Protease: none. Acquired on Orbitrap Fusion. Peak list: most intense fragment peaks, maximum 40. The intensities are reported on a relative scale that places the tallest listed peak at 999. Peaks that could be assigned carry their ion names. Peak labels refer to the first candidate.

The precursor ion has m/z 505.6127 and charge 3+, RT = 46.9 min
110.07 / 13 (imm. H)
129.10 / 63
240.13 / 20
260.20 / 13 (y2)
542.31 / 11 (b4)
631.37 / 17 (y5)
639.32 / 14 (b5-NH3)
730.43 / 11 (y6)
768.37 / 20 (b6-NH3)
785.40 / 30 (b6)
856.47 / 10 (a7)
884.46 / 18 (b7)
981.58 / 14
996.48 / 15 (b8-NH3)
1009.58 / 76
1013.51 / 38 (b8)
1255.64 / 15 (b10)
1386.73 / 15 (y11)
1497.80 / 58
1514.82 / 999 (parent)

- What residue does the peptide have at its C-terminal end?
  L/I, that is, leucine or isoleucine.

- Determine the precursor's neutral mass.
  The calculation (m/z − 1.00728) × 3 returns 1513.816 Da.

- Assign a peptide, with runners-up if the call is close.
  {"KLYHNEVEIEKL": "99%"}

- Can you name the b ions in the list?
  b4, b6, b7, b8 and b10.